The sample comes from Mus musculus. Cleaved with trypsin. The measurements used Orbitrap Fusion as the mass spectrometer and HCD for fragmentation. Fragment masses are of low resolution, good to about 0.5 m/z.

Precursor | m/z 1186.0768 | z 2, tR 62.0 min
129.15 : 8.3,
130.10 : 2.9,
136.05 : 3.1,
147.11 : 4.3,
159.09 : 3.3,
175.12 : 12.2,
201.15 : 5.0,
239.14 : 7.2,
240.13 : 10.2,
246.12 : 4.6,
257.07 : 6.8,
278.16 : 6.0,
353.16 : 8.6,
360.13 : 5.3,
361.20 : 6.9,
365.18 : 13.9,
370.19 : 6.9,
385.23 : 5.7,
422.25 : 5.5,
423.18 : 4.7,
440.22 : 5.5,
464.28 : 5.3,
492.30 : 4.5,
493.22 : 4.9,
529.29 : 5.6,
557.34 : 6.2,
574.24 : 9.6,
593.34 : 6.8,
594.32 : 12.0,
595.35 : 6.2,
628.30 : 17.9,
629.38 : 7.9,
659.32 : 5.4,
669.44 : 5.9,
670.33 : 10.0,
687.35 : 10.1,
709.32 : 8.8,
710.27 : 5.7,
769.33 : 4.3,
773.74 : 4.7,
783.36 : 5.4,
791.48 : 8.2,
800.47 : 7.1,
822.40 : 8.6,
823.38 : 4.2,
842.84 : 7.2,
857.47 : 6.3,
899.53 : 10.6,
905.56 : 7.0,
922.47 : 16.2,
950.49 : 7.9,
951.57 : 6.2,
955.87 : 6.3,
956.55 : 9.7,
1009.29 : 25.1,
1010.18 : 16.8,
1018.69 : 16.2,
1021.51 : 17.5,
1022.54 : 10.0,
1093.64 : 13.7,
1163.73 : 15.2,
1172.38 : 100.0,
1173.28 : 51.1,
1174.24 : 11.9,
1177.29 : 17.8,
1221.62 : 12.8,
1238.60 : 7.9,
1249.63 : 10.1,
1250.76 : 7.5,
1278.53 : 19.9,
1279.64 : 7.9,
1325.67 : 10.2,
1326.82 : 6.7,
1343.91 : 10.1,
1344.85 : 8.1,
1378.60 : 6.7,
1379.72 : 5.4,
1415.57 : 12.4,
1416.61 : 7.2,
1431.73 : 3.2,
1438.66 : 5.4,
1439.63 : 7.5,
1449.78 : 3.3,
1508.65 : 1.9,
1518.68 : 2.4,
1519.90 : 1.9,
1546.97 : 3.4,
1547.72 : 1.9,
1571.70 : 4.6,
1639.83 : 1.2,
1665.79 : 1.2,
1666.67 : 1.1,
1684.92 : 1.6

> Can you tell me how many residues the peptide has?
23 amino acid residues.

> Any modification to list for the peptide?
Nope.

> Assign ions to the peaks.
y(1) 147.11, y(2) 278.16, y(3) 365.18, y(4) 464.28, y(5) 593.34, y(8) 922.47, y(11) 1221.62, y(12) 1278.53, y(13) 1415.57, y(15) 1571.70, y(17)++ 899.53, y(19)++ 1021.51, b(2) 129.15, b(6) 574.24, b(7) 687.35, b(8) 800.47, b(9) 857.47, b(10) 956.55, b(11) 1093.64, b(15) 1449.78, b(16) 1546.97, b(6)-NH3 557.34, b(7)-H2O 669.44, b(7)-NH3 670.33, b(8)-NH3 783.36, b(15)-H2O 1431.73, a(7) 659.32, parent-H2O++ 1177.29, y(12) isotope 1279.64, y(13) isotope 1416.61

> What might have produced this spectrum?
AGSNMLLIGVHGPTTPCEEVSMK (secure)

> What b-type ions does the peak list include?
b2, b6, b7, b8, b9, b10, b11, b15 and b16.

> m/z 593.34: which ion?
m/z 593.34 is labelled y(5), which refers to the last 5 residues (EVSMK), charge 1+.

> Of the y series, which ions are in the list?
y1, y2, y3, y4, y5, y8, y11, y12, y13, y15, y17 and y19.

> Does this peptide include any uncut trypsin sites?
No, none.